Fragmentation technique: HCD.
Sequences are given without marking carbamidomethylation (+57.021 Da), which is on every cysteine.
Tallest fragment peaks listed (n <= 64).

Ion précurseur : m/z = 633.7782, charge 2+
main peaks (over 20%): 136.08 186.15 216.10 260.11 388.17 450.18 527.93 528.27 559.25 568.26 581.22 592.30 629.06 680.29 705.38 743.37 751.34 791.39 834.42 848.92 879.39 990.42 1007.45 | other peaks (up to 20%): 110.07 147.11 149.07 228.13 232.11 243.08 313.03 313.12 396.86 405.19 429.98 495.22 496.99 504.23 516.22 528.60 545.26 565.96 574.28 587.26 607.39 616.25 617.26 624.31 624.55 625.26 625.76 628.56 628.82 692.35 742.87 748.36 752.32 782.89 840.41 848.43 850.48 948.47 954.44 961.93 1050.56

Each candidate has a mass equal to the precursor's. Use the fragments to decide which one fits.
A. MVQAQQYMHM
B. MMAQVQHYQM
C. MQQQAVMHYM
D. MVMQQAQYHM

MQQQAVMHYM, choice C.

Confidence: 0.99
Fragment ions: 313.12 y2+, 450.18 y3+, 581.22 y4+, 680.29 y5+, 751.34 y6+, 879.39 y7+, 1007.45 y8+, 504.23 y8++, 568.26 y9++, 260.11 b2+, 388.17 b3+, 516.22 b4+, 587.26 b5+, 954.44 b8+, 559.25 b9++, 990.42 y8-NH3+, 243.08 b2-NH3+, 232.11 a2+, 625.26 precursor-NH3++, 110.07 imm. H, 136.08 imm. Y, 625.76 precursor-NH3++ M+1